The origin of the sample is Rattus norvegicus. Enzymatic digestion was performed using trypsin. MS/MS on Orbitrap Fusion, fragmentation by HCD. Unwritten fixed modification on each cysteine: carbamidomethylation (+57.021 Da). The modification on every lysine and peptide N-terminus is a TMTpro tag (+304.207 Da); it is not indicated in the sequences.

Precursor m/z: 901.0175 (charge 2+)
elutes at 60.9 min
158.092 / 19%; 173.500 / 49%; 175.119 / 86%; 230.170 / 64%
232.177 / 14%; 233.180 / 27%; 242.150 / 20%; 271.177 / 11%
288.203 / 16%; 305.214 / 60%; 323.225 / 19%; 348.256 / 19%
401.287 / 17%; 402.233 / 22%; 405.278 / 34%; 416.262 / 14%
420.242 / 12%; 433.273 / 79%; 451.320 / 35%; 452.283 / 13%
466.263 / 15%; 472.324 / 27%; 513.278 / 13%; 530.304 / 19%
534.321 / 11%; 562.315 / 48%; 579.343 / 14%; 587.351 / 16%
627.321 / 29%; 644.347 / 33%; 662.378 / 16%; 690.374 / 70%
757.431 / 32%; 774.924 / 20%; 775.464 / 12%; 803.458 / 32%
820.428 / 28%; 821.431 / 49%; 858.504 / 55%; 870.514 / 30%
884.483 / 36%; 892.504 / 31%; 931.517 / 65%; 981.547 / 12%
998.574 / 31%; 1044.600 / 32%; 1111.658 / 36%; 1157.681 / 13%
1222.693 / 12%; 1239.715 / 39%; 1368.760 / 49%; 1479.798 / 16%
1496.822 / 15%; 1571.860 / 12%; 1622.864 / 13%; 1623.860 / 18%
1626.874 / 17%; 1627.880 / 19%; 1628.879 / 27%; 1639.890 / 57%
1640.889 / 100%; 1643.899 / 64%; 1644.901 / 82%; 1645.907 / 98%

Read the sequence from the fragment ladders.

Converting the precursor at m/z 901.0175 (2+) to neutral mass gives 1800.020 Da.

Reading from the C-terminal end, the y series starts at water plus a proton (19.018):
y1 175.119: +156.101 = R
y2 288.203: +113.084 = L/I
y3 416.262: +128.059 = Q
y4 530.304: +114.042 = N
y5 644.347: +114.043 = N
y6 757.431: +113.084 = L/I
y7 870.514: +113.083 = L/I
y8 998.574: +128.060 = Q
y9 1111.658: +113.084 = L/I
y10 1239.715: +128.057 = Q
y11 1368.760: +129.045 = E
Gap from the last y ion to MH+: 432.27 = Q with the terminal +304.21

b fragments, read from the N-terminus, starting with one proton (1.007):
b1 433.273: +432.266 = Q with the terminal +304.21
b2 562.315: +129.042 = E
b3 690.374: +128.059 = Q
b4 803.458: +113.084 = L/I
b5 931.517: +128.059 = Q
b6 1044.600: +113.083 = L/I
b7 1157.681: +113.081 = L/I

The spectrum is assigned to QEQLQLINNQLR, calculated mass 1800.018 Da. The steps do not tell L from I, so the letters chosen there are not shown by the ladders.

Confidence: confident, 99%
Interpreted peaks: [(158.092, "y1-NH3"), (175.119, "y1"), (242.150, "internal QL"), (271.177, "y2-NH3"), (288.203, "y2"), (305.214, "tag ion"), (405.278, "a1"), (416.262, "y3"), (433.273, "b1"), (513.278, "y4-NH3"), (530.304, "y4"), (534.321, "a2"), (562.315, "b2"), (627.321, "y5-NH3"), (644.347, "y5"), (662.378, "a3"), (690.374, "b3"), (757.431, "y6"), (775.464, "a4"), (803.458, "b4"), (870.514, "y7"), (892.504, "p-NH3^2"), (931.517, "b5"), (981.547, "y8-NH3"), (998.574, "y8"), (1044.600, "b6"), (1111.658, "y9"), (1157.681, "b7"), (1222.693, "y10-NH3"), (1239.715, "y10"), (1368.760, "y11")]